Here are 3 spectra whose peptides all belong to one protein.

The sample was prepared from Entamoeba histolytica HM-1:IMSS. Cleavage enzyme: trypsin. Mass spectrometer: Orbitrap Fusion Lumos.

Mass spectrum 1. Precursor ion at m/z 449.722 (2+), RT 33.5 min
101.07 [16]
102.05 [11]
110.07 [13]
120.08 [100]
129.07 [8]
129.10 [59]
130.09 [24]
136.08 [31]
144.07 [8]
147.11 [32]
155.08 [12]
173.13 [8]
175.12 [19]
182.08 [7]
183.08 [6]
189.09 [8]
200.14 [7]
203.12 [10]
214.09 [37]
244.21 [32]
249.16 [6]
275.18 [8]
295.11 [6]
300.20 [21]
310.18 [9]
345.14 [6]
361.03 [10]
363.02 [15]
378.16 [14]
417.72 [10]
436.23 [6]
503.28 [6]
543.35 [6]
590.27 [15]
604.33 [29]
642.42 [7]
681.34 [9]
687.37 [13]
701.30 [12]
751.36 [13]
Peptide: FM[Oxidation]TENLK
Reliability: near certain, 99%
Interpreted peaks: y1 +K = 147.11; y4 +ENL = 503.28; y5 +T = 604.33; y6 +M[Oxidation] = 751.36; b2 +FM[Oxidation] = 295.11; y1-H2O = 129.10; y1-NH3 = 130.09; y6-CH4SO = 687.37; p-CH4SO^2 = 417.72; int TEN = 345.14; imm(E) = 102.05; imm(F) = 120.08

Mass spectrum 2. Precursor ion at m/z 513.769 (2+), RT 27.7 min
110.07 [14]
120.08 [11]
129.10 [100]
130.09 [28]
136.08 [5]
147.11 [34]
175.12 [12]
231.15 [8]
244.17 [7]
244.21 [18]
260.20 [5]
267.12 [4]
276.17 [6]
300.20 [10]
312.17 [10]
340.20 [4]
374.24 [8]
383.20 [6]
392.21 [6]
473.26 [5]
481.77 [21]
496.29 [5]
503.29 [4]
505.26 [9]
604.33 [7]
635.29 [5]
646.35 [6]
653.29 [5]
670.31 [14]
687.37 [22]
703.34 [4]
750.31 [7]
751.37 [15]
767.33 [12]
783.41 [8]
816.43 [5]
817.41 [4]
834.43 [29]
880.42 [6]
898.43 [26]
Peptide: KFM[Oxidation]TENLK
Reliability: near certain, 99%
Interpreted peaks: y1 +K = 147.11; y2 +L = 260.20; y3 +N = 374.24; y4 +E = 503.29; y5 +T = 604.33; y6 +M[Oxidation] = 751.37; y7 +F = 898.43; b2 +KF = 276.17; b5 +M[Oxidation]TE = 653.29; b6 +N = 767.33; b7 +L = 880.42; y1-H2O = 129.10; y1-NH3 = 130.09; y6-CH4SO = 687.37; y7-CH4SO = 834.43; b5-H2O = 635.29; b6-CH4SO = 703.34; b6-NH3 = 750.31; b7-CH4SO = 816.43; p-CH4SO^2 = 481.77; p-NH3^2 = 505.26; imm(F) = 120.08

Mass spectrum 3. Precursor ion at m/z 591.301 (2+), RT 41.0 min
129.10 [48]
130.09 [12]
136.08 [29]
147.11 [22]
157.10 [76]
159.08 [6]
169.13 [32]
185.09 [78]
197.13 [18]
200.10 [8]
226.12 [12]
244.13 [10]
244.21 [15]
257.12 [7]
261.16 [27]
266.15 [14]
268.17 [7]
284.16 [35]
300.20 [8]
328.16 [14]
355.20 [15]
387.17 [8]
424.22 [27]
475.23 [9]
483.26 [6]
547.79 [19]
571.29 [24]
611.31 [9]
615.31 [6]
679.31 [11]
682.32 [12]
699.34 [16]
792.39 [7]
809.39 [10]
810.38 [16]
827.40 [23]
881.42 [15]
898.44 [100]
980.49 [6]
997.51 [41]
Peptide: SPVAQQFYNK
Reliability: near certain, 99%
Interpreted peaks: y1 +K = 147.11; y2 +N = 261.16; y3 +Y = 424.22; y4 +F = 571.29; y5 +Q = 699.34; y6 +Q = 827.40; y7 +A = 898.44; y8 +V = 997.51; y9^2 +P = 547.79; b2 +SP = 185.09; b3 +V = 284.16; b4 +A = 355.20; b5 +Q = 483.26; b6 +Q = 611.31; y1-H2O = 129.10; y1-NH3 = 130.09; y2-NH3 = 244.13; y5-NH3 = 682.32; y6-NH3 = 810.38; y7-NH3 = 881.42; y8-NH3 = 980.49; b3-H2O = 266.15; a2 = 157.10; int PV-CO = 169.13; int PV = 197.13; int AQ = 200.10; int QQ = 257.12; int PVA = 268.17; int AQQ = 328.16; int AQQF = 475.23; imm(Y) = 136.08

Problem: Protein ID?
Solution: Alpha-amylase family protein (EHI_023360, C4LUP7).

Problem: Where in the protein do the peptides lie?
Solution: KFMTENLK (201-208), FMTENLK (202-208), SPVAQQFYNK (382-391).

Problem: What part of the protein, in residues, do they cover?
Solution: Sequence coverage: 18/496 residues, 4%.